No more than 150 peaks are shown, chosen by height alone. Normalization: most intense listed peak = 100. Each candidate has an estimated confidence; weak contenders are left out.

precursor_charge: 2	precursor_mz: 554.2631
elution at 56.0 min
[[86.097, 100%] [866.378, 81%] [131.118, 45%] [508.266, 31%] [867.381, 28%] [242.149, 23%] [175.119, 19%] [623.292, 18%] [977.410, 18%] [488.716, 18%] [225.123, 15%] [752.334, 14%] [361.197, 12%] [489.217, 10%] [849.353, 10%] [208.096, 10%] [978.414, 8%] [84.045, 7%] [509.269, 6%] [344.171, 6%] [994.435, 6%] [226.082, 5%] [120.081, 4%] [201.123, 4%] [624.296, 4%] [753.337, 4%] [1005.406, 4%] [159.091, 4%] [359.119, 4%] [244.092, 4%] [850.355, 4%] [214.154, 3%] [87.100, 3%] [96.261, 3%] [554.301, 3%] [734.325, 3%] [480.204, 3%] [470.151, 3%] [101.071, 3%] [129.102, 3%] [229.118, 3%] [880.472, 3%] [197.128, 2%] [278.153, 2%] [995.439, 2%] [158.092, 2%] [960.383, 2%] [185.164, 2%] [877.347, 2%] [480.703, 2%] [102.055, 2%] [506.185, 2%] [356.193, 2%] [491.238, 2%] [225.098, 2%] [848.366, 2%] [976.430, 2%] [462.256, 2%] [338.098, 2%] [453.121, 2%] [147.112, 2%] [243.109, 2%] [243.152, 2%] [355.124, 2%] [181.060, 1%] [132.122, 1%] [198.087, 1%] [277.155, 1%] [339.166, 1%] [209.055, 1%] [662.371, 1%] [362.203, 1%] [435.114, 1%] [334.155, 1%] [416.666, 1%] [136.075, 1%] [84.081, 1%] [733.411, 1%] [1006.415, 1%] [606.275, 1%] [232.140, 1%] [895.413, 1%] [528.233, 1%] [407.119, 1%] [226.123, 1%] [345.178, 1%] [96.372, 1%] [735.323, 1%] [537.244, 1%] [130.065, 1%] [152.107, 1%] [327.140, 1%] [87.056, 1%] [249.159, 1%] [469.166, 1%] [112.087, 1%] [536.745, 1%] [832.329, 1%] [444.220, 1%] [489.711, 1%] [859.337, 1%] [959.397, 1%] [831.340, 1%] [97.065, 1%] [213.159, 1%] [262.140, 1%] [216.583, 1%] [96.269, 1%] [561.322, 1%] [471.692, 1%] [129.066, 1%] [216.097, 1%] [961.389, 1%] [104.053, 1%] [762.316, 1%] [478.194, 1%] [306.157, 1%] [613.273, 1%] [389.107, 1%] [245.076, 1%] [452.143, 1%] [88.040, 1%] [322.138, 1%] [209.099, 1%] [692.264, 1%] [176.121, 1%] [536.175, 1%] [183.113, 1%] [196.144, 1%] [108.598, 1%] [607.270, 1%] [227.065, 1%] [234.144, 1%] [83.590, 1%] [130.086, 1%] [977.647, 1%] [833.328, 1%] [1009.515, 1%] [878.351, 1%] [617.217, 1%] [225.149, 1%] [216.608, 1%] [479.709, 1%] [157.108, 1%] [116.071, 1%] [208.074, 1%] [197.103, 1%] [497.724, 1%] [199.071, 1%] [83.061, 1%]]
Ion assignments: [(175.119, "y1+"), (361.197, "y2+"), (508.266, "y3+"), (623.292, "y4+"), (752.334, "y5+"), (866.378, "y6+"), (994.435, "y7+"), (497.724, "y7++"), (242.149, "b2+"), (356.193, "b3+"), (157.108, "y1-H2O+"), (158.092, "y1-NH3+"), (344.171, "y2-NH3+"), (491.238, "y3-NH3+"), (734.325, "y5-H2O+"), (848.366, "y6-H2O+"), (849.353, "y6-NH3+"), (976.430, "y7-H2O+"), (977.410, "y7-NH3+"), (488.716, "y7-H2O++"), (225.123, "b2-NH3+"), (339.166, "b3-NH3+"), (214.154, "a2+"), (216.097, "int NE-CO"), (226.082, "int NE-H2O"), (227.065, "int ED-H2O"), (243.109, "int QN"), (244.092, "int NE"), (245.076, "int ED"), (306.157, "int FW-CO"), (334.155, "int FW"), (359.119, "int NED"), (506.185, "int NEDF"), (84.045, "imm E-H2O"), (86.097, "imm L/I"), (87.056, "imm N"), (88.040, "imm D"), (101.071, "imm Q"), (102.055, "imm E"), (112.087, "imm R-NH3"), (120.081, "imm F"), (159.091, "imm W"), (87.100, "imm L/I isotope"), (176.121, "y1+ isotope"), (243.152, "b2+ isotope"), (345.178, "y2-NH3+ isotope"), (362.203, "y2+ isotope"), (489.217, "y7-H2O++ isotope"), (509.269, "y3+ isotope"), (624.296, "y4+ isotope"), (735.323, "y5-H2O+ isotope"), (753.337, "y5+ isotope"), (850.355, "y6-NH3+ isotope"), (867.381, "y6+ isotope"), (978.414, "y7-NH3+ isotope"), (995.439, "y7+ isotope")]
Likeliest peptide: LQNEDFWR
Posterior probability: 0.99
Calculated monoisotopic mass: 1106.5145 Da
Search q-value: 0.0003
Protein match: Putative lipoprotein (PBR_0861, D8E0N4)
Protein positions: 154-161
Species: Segatella baroniae
Probable second peptide in the scan: VEFATVSIDK, 2+, precursor 554.80. Ions: y1+ 147.112, b2+ 229.118, y2+ 262.140, y4+ 462.256, y5+ 561.322, y6+ 662.371, y7+ 733.411, y8+ 880.472, y9+ 1009.515

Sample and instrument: The sample was taken from Segatella baroniae B14. Protein extraction, SDS-PAGE, in-gel tryptic digest, STAGE tips; nano-LC (C18, 110 min gradient) on Q Exactive HF-X, label-free quantification with MaxQuant. Experimental condition: strain: B14; material: cells; medium: M2-B. Proteins were digested with trypsin. The experiment used HCD for fragmentation.